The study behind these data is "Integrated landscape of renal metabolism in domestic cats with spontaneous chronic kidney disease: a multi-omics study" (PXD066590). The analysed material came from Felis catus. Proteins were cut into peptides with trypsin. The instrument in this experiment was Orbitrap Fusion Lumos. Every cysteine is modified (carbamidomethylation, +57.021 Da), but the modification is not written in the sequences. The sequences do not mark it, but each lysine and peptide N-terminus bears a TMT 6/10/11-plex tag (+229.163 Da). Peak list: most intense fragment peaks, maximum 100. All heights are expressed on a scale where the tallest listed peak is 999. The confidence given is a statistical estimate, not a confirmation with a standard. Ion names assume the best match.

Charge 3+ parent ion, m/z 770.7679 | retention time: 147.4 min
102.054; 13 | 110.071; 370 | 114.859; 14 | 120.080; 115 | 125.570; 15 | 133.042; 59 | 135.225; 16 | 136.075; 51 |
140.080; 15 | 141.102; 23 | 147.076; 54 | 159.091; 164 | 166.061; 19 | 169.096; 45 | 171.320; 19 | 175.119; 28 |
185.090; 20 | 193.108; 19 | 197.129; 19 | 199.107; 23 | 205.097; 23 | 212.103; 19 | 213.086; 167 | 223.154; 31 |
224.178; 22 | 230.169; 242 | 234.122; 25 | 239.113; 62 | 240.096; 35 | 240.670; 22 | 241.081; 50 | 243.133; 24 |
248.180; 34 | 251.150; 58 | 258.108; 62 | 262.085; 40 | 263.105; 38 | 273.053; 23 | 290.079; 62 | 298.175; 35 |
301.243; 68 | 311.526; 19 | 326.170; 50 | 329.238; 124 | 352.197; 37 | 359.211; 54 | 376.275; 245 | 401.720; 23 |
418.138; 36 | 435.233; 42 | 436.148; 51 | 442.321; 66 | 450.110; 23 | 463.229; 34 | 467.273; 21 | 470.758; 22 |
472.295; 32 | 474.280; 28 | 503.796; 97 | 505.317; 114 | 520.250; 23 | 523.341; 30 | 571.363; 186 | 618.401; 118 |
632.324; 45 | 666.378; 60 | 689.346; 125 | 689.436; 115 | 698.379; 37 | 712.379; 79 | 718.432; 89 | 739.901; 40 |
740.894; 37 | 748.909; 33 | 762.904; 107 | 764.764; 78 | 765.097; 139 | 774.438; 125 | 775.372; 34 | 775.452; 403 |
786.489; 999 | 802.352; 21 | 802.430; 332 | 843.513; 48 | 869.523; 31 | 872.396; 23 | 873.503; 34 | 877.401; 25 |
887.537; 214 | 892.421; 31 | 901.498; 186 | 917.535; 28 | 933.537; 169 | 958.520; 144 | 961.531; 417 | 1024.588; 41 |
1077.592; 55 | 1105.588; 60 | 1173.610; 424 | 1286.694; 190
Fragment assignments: 102.05: Imm-E, 110.07: Imm-H, 120.08: Imm-F, 141.10: internal PA-CO, 159.09: Imm-W, 169.10: internal PA, 185.09: internal PD-CO, 199.11: internal TP, 205.10: internal FG, 213.09: internal PD, 223.15: internal LH-CO, 230.17: cleaved tag, 239.11: internal HT, 243.13: internal LE, 251.15: internal LH, 301.24: a1, 326.17: internal PDL, 329.24: b1, 352.20: internal LHT, 376.28: y1, 442.32: b2, 463.23: internal PDLH, 503.80: y7-H2O²⁺, 505.32: y2, 571.36: b3, 618.40: y3, 666.38: y10-H2O²⁺, 689.44: y4, 712.38: b10²⁺, 718.43: b4, 762.90: b11²⁺, 764.76: prec-H2O³⁺, 765.10: prec-NH3³⁺, 775.45: b5, 786.49: y5, 802.43: b12-H2O²⁺, 869.52: y6-H2O, 887.54: y6, 933.54: a6, 961.53: b6, 1024.59: y7, 1173.61: b8, 1286.69: b9
Assignment: VLEFGWPDLHTPALEK (secure)
Formula: C104[13C]8H170N22[15N]2O28 | Calculated monoisotopic mass: 2309.2825 Da | Precursor error: -0.3 ppm | Share of listed intensity explained: 73% | Backbone bonds with an ion: 14 of 15 | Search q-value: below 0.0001 | Neutral mass: 2309.282 Da